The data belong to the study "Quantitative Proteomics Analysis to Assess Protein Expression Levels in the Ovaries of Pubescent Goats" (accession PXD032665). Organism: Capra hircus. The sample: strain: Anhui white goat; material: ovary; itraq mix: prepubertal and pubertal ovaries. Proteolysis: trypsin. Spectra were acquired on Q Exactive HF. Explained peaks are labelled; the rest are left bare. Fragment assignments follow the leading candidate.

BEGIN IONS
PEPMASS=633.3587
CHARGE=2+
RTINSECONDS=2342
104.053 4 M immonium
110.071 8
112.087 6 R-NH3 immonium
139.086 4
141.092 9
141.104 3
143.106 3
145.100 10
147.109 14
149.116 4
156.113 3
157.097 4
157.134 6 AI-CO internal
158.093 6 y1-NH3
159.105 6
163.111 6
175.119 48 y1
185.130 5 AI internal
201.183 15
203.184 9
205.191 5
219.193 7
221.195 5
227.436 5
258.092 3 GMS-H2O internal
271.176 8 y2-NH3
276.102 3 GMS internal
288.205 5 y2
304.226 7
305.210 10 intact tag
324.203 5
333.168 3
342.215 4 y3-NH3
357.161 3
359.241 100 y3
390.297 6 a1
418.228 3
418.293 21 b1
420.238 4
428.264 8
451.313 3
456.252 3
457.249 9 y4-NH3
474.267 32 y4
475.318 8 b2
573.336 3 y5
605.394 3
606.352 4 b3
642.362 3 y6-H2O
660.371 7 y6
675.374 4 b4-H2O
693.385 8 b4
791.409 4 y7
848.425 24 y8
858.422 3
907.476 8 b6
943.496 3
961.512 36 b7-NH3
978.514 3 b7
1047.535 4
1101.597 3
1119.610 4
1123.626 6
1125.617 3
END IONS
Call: (+304.21)-IGMSVN(+0.98)AIR
Estimated confidence: 0.99
Close rivals: none in contention
Mods: an iTRAQ 8-plex tag on the N-terminus and deamidation on N6 | Molecular formula: C47[13C]7H96N15[15N]O16S | Calculated monoisotopic mass: 1264.7116 Da | Precursor mass error: -6.9 ppm | Share of listed intensity explained: 67% | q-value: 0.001 | Observed mass: 1264.703 Da